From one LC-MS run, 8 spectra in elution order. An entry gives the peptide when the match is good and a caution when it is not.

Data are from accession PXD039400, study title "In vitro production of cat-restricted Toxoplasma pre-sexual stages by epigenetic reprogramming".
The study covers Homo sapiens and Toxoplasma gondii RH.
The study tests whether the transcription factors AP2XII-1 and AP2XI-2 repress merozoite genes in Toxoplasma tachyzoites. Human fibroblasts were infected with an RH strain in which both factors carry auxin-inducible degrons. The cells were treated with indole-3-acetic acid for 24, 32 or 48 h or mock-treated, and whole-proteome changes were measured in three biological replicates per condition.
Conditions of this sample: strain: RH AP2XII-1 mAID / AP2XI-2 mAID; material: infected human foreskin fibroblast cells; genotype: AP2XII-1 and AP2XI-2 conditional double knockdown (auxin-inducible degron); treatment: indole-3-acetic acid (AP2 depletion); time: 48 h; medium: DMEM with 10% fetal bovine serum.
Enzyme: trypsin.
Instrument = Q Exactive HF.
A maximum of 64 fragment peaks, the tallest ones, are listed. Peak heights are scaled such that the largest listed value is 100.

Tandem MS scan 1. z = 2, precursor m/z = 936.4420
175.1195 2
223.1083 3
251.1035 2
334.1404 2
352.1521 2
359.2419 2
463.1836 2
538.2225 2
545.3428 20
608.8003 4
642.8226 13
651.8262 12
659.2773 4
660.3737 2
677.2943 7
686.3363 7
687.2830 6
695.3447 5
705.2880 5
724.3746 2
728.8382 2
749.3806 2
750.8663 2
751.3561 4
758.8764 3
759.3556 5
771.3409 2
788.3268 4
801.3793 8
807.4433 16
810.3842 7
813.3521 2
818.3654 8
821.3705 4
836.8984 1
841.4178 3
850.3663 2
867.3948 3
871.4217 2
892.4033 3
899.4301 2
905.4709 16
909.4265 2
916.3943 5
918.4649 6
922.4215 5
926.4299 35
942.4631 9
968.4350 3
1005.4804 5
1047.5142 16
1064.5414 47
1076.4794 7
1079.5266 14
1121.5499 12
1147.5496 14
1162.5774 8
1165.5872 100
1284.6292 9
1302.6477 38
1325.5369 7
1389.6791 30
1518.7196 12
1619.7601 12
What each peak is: {"175.1195": "y_1", "359.2419": "y_3", "545.3428": "y_5", "660.3737": "y_6", "807.4433": "y_7", "1064.5414": "y_9", "1165.5872": "y_10", "1302.6477": "y_11", "651.8262": "y_11++", "1389.6791": "y_12", "695.3447": "y_12++", "1518.7196": "y_13", "1619.7601": "y_14", "810.3842": "y_14++", "251.1035": "b_2", "352.1521": "b_3", "705.2880": "b_6", "1325.5369": "b_11", "918.4649": "y_8-H2O", "1047.5142": "y_9-NH3", "1284.6292": "y_11-H2O", "642.8226": "y_11-H2O++", "686.3363": "y_12-H2O++", "750.8663": "y_13-H2O++", "751.3561": "y_13-NH3++", "801.3793": "y_14-H2O++", "334.1404": "b_3-H2O", "463.1836": "b_4-H2O", "687.2830": "b_6-H2O", "788.3268": "b_7-H2O", "223.1083": "a_2", "677.2943": "a_6", "926.4299": "parent-H2O++"}
Likeliest peptide: SYTESHTQEFDSVAIR at M+2
Assignment confidence: very high
Mods: none | Chemical formula: C80H120N22O30 | Precursor neutral mass: 1870.869 Da (M+2 peak)

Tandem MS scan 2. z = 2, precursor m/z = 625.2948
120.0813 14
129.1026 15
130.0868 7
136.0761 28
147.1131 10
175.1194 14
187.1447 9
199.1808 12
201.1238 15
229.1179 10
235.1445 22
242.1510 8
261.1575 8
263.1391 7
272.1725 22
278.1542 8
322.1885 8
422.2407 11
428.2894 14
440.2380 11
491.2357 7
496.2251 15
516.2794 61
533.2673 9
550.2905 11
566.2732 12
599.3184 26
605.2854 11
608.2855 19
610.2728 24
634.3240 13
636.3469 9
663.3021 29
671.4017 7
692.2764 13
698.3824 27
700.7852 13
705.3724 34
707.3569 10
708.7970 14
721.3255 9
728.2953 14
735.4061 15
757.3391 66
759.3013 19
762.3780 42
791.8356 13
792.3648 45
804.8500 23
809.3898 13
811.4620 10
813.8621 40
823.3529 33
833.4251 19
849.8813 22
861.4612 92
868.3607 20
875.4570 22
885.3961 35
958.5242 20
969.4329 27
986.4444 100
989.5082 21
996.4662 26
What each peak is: {"147.1131": "y_1", "278.1542": "y_2", "496.2251": "y_4", "610.2728": "y_5", "757.3391": "y_6", "885.3961": "y_7", "986.4444": "y_8", "263.1391": "b_2", "129.1026": "y_1-H2O", "130.0868": "y_1-NH3", "235.1445": "a_2", "120.0813": "F immonium", "136.0761": "Y immonium"}
Likeliest peptide: VYTQFNSMMK at M+1
Assignment confidence: very high
Mods: none | Chemical formula: C55H85N13O16S2 | Precursor neutral mass: 1248.575 Da (M+1 peak)

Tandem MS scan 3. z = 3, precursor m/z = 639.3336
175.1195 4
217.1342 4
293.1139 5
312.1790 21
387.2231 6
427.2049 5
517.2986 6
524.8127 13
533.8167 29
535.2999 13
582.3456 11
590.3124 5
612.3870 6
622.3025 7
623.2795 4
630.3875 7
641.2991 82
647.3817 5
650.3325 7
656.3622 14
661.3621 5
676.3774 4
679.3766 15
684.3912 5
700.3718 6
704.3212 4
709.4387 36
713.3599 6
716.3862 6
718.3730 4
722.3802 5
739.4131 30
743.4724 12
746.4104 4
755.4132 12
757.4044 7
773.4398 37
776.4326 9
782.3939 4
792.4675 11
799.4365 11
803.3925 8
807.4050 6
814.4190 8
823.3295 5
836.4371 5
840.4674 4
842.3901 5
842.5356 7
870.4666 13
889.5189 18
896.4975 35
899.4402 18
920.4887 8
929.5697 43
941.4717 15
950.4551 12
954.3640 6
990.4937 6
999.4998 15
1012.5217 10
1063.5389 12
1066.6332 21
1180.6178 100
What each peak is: {"175.1195": "y_1", "739.4131": "y_7", "899.4402": "y_8", "1012.5217": "y_9", "1180.6178": "y_11", "836.4371": "y_16++", "722.3802": "y_7-NH3", "650.3325": "y_12-H2O++", "718.3730": "b_7-H2O", "217.1342": "a_2"}
Likeliest peptide: PFSPAVHPAIC[Carbamidomethyl]PPSVSPR
Assignment confidence: moderate
Precursor neutral mass: 1914.979 Da

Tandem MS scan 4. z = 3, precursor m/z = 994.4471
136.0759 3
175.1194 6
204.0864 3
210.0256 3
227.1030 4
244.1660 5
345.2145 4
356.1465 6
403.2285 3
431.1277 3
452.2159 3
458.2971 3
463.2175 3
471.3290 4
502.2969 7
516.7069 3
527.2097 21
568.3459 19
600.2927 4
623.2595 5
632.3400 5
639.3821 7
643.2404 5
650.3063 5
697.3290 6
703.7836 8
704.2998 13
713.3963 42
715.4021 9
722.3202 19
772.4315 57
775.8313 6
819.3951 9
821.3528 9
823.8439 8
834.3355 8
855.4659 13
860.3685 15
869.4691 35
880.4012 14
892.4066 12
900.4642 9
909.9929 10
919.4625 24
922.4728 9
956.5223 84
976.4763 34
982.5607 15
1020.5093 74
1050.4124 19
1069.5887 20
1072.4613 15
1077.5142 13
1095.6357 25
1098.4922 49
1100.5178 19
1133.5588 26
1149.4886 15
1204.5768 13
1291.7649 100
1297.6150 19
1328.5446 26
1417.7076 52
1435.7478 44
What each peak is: {"175.1194": "y_1", "403.2285": "y_3", "502.2969": "y_4", "715.4021": "y_7", "772.4315": "y_8", "919.4625": "y_9", "1020.5093": "y_10", "821.3528": "b_7", "1050.4124": "b_10", "703.7836": "b_14++", "855.4659": "y_9-CH4SO", "1069.5887": "y_11-CH4SO", "697.3290": "y_13-H2O++", "860.3685": "b_8-H2O", "516.7069": "b_10-H2O++", "136.0759": "Y immonium"}
Likeliest peptide: YSFGHTQGGDQGNGYDYITM[Oxidation]GGGVVLDR at M+1
Assignment confidence: high
Mods: oxidation on M20 | Chemical formula: C128H186N36O45S | Precursor neutral mass: 2980.319 Da (M+1 peak)

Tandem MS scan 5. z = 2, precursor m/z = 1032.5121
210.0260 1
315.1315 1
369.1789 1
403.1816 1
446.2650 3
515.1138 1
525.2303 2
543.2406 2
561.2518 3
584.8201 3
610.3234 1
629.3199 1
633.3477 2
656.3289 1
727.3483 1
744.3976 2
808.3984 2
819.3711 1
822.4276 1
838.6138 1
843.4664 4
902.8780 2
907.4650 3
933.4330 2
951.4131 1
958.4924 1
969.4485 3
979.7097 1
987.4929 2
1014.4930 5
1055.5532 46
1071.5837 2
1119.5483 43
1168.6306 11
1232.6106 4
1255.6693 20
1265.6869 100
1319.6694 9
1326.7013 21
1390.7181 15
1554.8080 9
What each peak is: {"446.2650": "y_4", "808.3984": "y_7", "907.4650": "y_8", "1119.5483": "y_10", "1232.6106": "y_11", "1319.6694": "y_12", "1390.7181": "y_13", "561.2518": "b_6", "744.3976": "y_7-CH4SO", "843.4664": "y_8-CH4SO", "958.4924": "y_9-CH4SO", "1055.5532": "y_10-CH4SO", "1168.6306": "y_11-CH4SO", "1255.6693": "y_12-CH4SO", "1326.7013": "y_13-CH4SO", "1554.8080": "y_15-CH4SO", "315.1315": "b_4-H2O", "543.2406": "b_6-H2O", "656.3289": "b_7-H2O", "727.3483": "b_8-H2O", "403.1816": "internal SSID"}
Likeliest peptide: SASSIDIASLPDVSQM[Oxidation]ASIR
Assignment confidence: high
Mods: oxidation on M16 | Chemical formula: C85H146N24O33S | Precursor neutral mass: 2063.010 Da

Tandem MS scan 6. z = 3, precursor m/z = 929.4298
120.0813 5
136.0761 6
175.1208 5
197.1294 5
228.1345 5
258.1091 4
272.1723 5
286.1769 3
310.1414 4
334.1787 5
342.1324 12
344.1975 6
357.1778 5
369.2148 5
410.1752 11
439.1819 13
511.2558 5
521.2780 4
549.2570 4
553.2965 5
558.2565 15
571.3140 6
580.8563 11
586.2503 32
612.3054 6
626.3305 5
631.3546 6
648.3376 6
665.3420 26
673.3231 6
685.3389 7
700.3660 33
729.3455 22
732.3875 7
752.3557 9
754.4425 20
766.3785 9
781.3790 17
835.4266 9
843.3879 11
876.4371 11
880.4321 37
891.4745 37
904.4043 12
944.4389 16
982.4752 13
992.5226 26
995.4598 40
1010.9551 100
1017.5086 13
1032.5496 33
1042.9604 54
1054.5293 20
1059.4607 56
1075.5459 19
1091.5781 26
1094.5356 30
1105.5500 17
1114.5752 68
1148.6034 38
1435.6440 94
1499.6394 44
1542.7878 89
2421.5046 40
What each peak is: {"175.1208": "y_1", "729.3455": "y_5", "843.3879": "y_6", "944.4389": "y_7", "1059.4607": "y_8", "1499.6394": "y_12", "1042.9604": "y_17++", "228.1345": "b_2", "357.1778": "b_3", "553.2965": "b_5", "700.3660": "b_6", "665.3420": "y_5-CH4SO", "880.4321": "y_7-CH4SO", "995.4598": "y_8-CH4SO", "1094.5356": "y_9-CH4SO", "1010.9551": "y_17-CH4SO++", "310.1414": "internal PPD", "342.1324": "internal PDE", "344.1975": "internal PVF", "439.1819": "internal PPDE", "586.2503": "internal PPDEF", "120.0813": "F immonium", "136.0761": "Y immonium"}
Likeliest peptide: VQEPVFPPDEFPEDVDTNPM[Oxidation]YFR at M+2
Assignment confidence: high
Mods: oxidation on M20 | Chemical formula: C127H178N28O41S | Precursor neutral mass: 2785.268 Da (M+2 peak)

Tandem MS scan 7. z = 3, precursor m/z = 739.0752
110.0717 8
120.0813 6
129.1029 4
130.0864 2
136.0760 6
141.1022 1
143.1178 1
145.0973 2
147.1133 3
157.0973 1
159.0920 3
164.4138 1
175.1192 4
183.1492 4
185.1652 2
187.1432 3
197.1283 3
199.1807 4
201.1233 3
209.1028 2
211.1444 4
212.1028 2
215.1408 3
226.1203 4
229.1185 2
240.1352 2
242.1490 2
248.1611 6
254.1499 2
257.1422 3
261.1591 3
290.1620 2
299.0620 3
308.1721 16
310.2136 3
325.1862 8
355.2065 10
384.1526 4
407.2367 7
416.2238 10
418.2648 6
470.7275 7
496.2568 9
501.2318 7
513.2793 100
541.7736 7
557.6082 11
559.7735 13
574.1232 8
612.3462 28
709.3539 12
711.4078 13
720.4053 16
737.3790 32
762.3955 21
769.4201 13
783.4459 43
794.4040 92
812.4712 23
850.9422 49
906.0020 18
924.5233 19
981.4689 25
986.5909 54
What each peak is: none
Likeliest peptide: no reliable match
Precursor neutral mass: 2214.204 Da

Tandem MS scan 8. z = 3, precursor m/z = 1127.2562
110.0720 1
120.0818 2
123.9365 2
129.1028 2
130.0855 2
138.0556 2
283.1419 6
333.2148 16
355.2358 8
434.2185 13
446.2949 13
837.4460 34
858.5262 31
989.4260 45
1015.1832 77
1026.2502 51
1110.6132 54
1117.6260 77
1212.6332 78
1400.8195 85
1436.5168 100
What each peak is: {"333.2148": "y_3", "446.2949": "y_4", "858.5262": "y_8", "1400.8195": "y_13", "1117.6260": "b_12", "130.0855": "y_1-NH3", "129.1028": "a_2", "120.0818": "F immonium"}
Likeliest peptide: VGALSSTAFVLAGEGEEETQATQELVEALLSVK at M+3
Assignment confidence: low
Precursor neutral mass: 3378.747 Da (M+3 peak)